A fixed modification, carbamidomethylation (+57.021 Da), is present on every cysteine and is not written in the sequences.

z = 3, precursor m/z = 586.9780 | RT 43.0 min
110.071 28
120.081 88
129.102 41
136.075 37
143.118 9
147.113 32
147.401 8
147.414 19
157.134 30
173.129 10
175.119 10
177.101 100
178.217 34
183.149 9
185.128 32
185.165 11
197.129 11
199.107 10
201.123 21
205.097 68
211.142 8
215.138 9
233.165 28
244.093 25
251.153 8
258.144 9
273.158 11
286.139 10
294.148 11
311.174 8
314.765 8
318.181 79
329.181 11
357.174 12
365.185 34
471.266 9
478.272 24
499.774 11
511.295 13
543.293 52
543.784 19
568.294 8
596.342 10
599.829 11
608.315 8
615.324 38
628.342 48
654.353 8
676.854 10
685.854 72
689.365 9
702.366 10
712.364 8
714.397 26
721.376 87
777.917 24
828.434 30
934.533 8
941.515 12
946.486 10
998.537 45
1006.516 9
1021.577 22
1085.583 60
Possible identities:
1. GFLADGLSGLNVHIAM(+15.99)K: confident
PTMs: oxidation on M16
Theoretical neutral mass: 1757.9134 Da
Precursor error: -0.7 ppm
Intensity explained: 80%
Bonds covered: 15 of 16
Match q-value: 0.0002
Termini: one end was not made by the enzyme
Residues whose order the peaks leave open: G1-F2
Assigned peaks: {"147.11": "y1 +K", "294.15": "y2 +M(+15.99)", "365.19": "y3 +A", "478.27": "y4 +I", "615.32": "y5 +H", "714.40": "y6 +V", "828.43": "y7 +N", "941.52": "y8 +L", "471.27": "y8²⁺", "998.54": "y9 +G", "499.77": "y9²⁺", "1085.58": "y10 +S", "543.29": "y10²⁺", "599.83": "y11²⁺ +L", "628.34": "y12²⁺ +G", "685.85": "y13²⁺ +D", "721.38": "y14²⁺ +A", "777.92": "y15²⁺ +L", "205.10": "b2 +GF", "318.18": "b3 +L", "129.10": "y1-H2O", "934.53": "y9-CH4SO", "1021.58": "y10-CH4SO", "511.30": "y10-CH4SO²⁺", "596.34": "y12-CH4SO²⁺", "676.85": "y13-H2O²⁺", "712.36": "y14-H2O²⁺", "689.37": "b14-NH3²⁺", "177.10": "a2", "157.13": "internal-LA-CO", "173.13": "internal-LS-CO", "185.13": "internal-LA", "201.12": "internal-LS", "244.09": "internal-ADG", "251.15": "internal-HI", "258.14": "internal-GLS", "286.14": "internal-DGL", "357.17": "internal-LADG", "110.07": "imm. H", "120.08": "imm. F"}

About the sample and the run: Sample conditions: run type: standard; material: synthetic tryptic peptide pool. Instrument: Orbitrap Fusion ETD; fragmentation: HCD. The peptides are synthetic standards.